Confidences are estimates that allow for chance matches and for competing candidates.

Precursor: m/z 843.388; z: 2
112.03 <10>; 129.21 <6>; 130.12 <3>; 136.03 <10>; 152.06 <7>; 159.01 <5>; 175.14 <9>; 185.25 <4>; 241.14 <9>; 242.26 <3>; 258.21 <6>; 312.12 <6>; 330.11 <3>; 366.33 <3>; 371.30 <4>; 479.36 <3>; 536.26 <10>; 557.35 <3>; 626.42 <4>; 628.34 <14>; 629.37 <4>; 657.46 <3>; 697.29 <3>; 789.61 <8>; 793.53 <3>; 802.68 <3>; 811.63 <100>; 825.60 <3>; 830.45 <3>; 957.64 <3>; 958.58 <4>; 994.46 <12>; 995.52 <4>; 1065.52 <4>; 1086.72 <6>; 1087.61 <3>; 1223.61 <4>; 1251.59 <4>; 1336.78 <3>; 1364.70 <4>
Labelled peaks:
| m/z | ion |
|---|---|
| 175.14 | y1 |
| 258.21 | b2 |
| 536.26 | b4 |
| 994.46 | b8 |
| 1065.52 | b9 |
| 1251.59 | b10 |
| 626.42 | b10(2+) |
| 1364.70 | b11 |
| 241.14 | b2-17 |
| 1223.61 | a10 |
| 136.03 | imm Y |
| 159.01 | imm W |
| 995.52 | b8 iso1 |
Leading candidate: TRYDQQSDAWIM[+15.9949]R
Confidence in the match: almost certain, 99%
Elemental formula: C71H108N22O24S
Monoisotopic mass: 1684.7628 Da
Matched intensity: 28%
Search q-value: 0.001
Protein match: Uncharacterized protein YebV (yebV, P64503)
Protein's organism: Escherichia coli

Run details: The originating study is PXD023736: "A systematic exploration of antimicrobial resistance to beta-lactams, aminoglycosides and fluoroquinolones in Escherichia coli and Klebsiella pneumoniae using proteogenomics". Species of origin: Escherichia coli. Overnight Mueller-Hinton II broth cultures pelleted; lysis in deoxycholate buffer with heat and sonication, reduction, alkylation, acetone precipitation, trypsin digestion; nano-LC C18 90-min gradient, Orbitrap Fusion Lumos DDA, HCD with ion trap MS/MS. The protease here was trypsin. Precursors were fragmented using HCD; instrument: Orbitrap Fusion Lumos. Fragment tolerance: 0.5 m/z.